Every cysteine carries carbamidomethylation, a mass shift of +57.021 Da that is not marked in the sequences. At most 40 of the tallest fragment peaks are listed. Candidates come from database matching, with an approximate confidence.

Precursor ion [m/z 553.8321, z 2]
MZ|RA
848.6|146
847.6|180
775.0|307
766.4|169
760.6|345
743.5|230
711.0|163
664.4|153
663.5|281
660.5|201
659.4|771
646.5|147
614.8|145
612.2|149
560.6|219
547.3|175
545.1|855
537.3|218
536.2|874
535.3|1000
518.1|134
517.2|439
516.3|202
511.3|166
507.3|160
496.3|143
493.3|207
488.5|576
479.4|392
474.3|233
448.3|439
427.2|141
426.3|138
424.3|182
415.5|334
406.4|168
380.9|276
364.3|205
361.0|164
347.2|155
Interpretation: HLIPVVTSQL (confidence 0.99)
Modified residues: none
Explained intensity: 37%
From protein: Bile acid-CoA:amino acid N-acyltransferase (BAAT, F7CVD9)
Position in protein: 460-469
Interpreted peaks:
347.2  y3
364.3  b3
448.3  y4
488.5  b9++
545.1  precursor-H2O++
547.3  y5
646.5  y6
659.4  b6
660.5  b6 isotope
743.5  y7
760.6  b7
847.6  b8

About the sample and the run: The sample was obtained from Equus caballus. Tissue homogenized in RIPA buffer, SDS-PAGE, gel bands excised, in-gel trypsin digestion; nanoLC on PepMap C18 with a 60 min gradient, Orbitrap Fusion positive mode, DDA with CID ion-trap MS/MS. Enzymatic digestion was performed using trypsin. The spectra were recorded on Orbitrap Fusion. The fragment scans are low resolution (about ±0.5 m/z).